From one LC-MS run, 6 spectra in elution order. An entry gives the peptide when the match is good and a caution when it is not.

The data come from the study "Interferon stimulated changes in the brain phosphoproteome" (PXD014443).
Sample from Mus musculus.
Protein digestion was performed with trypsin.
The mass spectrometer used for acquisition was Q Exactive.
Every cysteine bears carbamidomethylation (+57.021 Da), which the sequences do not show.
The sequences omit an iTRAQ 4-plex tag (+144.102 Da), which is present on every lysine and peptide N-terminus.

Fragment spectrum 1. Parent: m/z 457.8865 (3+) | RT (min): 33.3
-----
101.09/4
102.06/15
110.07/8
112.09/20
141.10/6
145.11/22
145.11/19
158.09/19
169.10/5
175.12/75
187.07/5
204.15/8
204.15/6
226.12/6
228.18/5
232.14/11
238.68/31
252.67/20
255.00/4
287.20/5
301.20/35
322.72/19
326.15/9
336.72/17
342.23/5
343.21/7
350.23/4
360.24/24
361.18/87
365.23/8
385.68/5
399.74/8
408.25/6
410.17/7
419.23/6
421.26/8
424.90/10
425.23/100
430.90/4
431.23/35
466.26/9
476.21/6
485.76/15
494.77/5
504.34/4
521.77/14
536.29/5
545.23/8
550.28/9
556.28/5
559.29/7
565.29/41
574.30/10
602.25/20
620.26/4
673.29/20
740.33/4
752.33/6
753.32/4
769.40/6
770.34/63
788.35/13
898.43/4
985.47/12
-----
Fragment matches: 175.12 -> y1, 361.18 -> y3, 476.21 -> y4, 232.14 -> b1, 504.34 -> b2, 252.67 -> b2++, 301.20 -> b3++, 336.72 -> b4++, 365.23 -> b5++, 158.09 -> y1-NH3, 545.23 -> y5-H3PO4, 602.25 -> y6-H3PO4, 673.29 -> y7-H3PO4, 770.34 -> y8-H3PO4, 385.68 -> y8-H3PO4++, 521.77 -> y9-H3PO4++, 399.74 -> b6-H3PO4++, 485.76 -> b8-H3PO4++, 550.28 -> b9-H3PO4++, 204.15 -> a1, 425.23 -> precursor-H3PO4+++, 141.10 -> internal PA-CO, 169.10 -> internal PA, 187.07 -> internal GE, 226.12 -> internal PAG, 102.06 -> immonium E, 112.09 -> immonium R-NH3, 145.11 -> tag ion
Best candidate: SKPAGS[+79.9663]DGER
How sure: 99%
Other candidates: none

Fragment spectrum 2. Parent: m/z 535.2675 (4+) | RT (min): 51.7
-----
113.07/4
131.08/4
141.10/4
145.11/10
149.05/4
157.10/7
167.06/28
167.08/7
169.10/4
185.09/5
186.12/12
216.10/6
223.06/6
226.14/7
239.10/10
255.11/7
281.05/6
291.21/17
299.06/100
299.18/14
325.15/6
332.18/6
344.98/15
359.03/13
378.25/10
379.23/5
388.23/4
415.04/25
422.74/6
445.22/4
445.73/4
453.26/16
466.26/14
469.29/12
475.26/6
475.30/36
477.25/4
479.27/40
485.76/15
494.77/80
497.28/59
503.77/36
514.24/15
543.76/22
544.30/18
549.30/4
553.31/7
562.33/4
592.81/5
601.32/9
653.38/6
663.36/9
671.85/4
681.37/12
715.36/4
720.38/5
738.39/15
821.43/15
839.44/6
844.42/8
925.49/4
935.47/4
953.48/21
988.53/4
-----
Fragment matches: 291.21 -> y1, 378.25 -> y2, 475.30 -> y3, 543.76 -> y9++, 299.18 -> b2, 497.28 -> b4, 681.37 -> b6, 738.39 -> b7, 839.44 -> b8, 953.48 -> b9, 379.23 -> y6-H3PO4++, 422.74 -> y7-H3PO4++, 466.26 -> y8-H3PO4++, 988.53 -> y9-H3PO4, 494.77 -> y9-H3PO4++, 544.30 -> y10-H3PO4++, 601.32 -> y11-H3PO4++, 479.27 -> b4-H2O, 663.36 -> b6-H2O, 720.38 -> b7-H2O, 821.43 -> b8-H2O, 935.47 -> b9-H2O, 469.29 -> a4, 653.38 -> a6, 925.49 -> a9, 157.10 -> internal VG, 167.08 -> internal PS-H2O, 185.09 -> internal PS, 216.10 -> internal TN, 145.11 -> tag ion
Best candidate: PGPTPSGTNVGSSGRS[+79.9663]PSK
How sure: 70%
Other candidates: PGPTPSGTNVGSS[+79.9663]GRSPSK, 25%

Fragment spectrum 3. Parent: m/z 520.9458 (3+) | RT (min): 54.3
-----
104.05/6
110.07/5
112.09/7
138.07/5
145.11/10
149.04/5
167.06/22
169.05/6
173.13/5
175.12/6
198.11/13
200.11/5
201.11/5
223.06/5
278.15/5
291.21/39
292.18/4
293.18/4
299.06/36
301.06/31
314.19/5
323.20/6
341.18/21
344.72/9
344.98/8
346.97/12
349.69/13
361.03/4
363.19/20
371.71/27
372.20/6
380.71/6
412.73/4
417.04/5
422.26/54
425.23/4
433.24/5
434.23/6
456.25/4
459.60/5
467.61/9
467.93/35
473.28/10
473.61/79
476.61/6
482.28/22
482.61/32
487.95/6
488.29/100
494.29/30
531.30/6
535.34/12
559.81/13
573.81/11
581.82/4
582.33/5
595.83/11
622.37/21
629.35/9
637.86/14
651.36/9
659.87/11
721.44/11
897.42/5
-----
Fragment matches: 291.21 -> y1, 422.26 -> y2, 535.34 -> y3, 622.37 -> y4, 721.44 -> y5, 531.30 -> y8-H3PO4++, 581.82 -> y9-H3PO4++, 314.19 -> b4-H3PO4++, 371.71 -> b5-H3PO4++, 488.29 -> precursor-H3PO4+++, 104.05 -> immonium M, 112.09 -> immonium R-NH3, 145.11 -> tag ion, 582.33 -> y9-H3PO4++ iso1
Best candidate: RTS[+79.9663]RDVSIMK
How sure: 55%
Other candidates: RT[+79.9663]SRDVSIMK, 40%

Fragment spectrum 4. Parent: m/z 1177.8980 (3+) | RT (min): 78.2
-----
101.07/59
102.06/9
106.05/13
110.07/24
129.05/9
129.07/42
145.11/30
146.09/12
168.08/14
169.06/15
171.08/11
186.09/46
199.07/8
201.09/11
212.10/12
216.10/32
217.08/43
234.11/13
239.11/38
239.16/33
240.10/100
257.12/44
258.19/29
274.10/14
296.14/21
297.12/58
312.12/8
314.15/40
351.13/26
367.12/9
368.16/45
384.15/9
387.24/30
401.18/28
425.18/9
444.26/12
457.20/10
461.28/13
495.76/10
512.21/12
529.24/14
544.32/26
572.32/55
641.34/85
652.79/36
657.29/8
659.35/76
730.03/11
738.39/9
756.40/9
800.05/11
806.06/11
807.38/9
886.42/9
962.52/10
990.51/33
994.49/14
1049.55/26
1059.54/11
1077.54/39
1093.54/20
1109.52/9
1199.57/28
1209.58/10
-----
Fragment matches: 106.05 -> y1, 234.11 -> y2, 258.19 -> b1, 387.24 -> b2, 444.26 -> b3, 572.32 -> b4, 659.35 -> b5, 756.40 -> b6, 990.51 -> b8, 495.76 -> b8++, 1077.54 -> b9, 1093.54 -> b18++, 216.10 -> y2-H2O, 217.08 -> y2-NH3, 274.10 -> y3-NH3, 401.18 -> y4-H2O, 529.24 -> y5-H2O, 657.29 -> y6-H2O, 1199.57 -> y11-H2O, 641.34 -> b5-H2O, 738.39 -> b6-H2O, 1059.54 -> b9-H2O, 544.32 -> a4, 962.52 -> a8, 1049.55 -> a9, 186.09 -> internal GQ, 201.09 -> internal AE, 257.12 -> internal QQ, 314.15 -> internal QQG, 457.20 -> internal QAEQ, 101.07 -> immonium Q, 102.06 -> immonium E, 110.07 -> immonium H, 145.11 -> tag ion
Best candidate: LEGQSPPHSPPKGPEEDDETIQAEQQQGQS
How sure: 90%
Other candidates: none

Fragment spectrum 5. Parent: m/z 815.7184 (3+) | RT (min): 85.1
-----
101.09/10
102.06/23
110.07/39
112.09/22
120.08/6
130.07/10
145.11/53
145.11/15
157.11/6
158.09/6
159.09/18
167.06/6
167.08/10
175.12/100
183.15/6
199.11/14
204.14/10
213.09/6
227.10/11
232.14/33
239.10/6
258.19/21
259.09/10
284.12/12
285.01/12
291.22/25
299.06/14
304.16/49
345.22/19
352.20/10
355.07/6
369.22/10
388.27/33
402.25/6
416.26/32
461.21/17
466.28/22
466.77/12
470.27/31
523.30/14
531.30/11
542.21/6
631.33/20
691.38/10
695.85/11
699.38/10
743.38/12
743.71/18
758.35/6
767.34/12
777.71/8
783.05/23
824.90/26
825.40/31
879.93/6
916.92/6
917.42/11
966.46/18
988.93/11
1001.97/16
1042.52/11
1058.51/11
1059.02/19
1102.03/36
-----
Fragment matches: 175.12 -> y1, 402.25 -> y5++, 466.77 -> y6++, 531.30 -> y7++, 631.33 -> y9++, 695.85 -> y10++, 824.90 -> y12++, 232.14 -> b1, 345.22 -> b2, 416.26 -> b3, 157.11 -> y1-H2O, 158.09 -> y1-NH3, 916.92 -> y14-H3PO4++, 966.46 -> y15-H3PO4++, 1001.97 -> y16-H3PO4++, 1058.51 -> y17-H3PO4++, 699.38 -> b6-H3PO4, 204.14 -> a1, 388.27 -> a3, 783.05 -> precursor-H3PO4+++, 102.06 -> immonium E, 112.09 -> immonium R-NH3, 145.11 -> tag ion, 825.40 -> y12++ iso1, 917.42 -> y14-H3PO4++ iso1, 1059.02 -> y17-H3PO4++ iso1
Best candidate: SLAVS[+79.9663]DEEEAEEEAEKRR
How sure: 99%
Other candidates: none

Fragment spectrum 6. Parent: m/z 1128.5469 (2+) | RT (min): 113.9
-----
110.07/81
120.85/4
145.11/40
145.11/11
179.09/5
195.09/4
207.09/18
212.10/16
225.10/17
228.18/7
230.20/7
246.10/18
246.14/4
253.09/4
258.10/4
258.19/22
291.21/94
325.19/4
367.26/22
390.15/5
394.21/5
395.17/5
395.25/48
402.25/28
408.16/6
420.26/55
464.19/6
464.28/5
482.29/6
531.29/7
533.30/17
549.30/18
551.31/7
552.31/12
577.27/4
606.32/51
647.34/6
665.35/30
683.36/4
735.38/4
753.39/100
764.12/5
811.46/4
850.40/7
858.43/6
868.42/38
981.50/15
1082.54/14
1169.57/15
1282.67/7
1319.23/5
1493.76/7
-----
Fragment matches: 291.21 -> y1, 420.26 -> y2, 549.30 -> y3, 606.32 -> y4, 753.39 -> y5, 868.42 -> y6, 981.50 -> y7, 1082.54 -> y8, 1169.57 -> y9, 1282.67 -> y10, 1493.76 -> y12, 258.19 -> b1, 395.25 -> b2, 482.29 -> b3, 402.25 -> y2-H2O, 531.29 -> y3-H2O, 735.38 -> y5-H2O, 850.40 -> y6-H2O, 464.28 -> b3-H2O, 551.31 -> b4-H3PO4, 665.35 -> b5-H3PO4, 230.20 -> a1, 367.26 -> a2, 207.09 -> internal HS-H2O, 212.10 -> internal NP, 225.10 -> internal HS, 325.19 -> internal PNL, 110.07 -> immonium H, 145.11 -> tag ion
Best candidate: LHSS[+79.9663]NPNLSTLDFGEEK
How sure: 90%
Other candidates: LHS[+79.9663]SNPNLSTLDFGEEK, 5%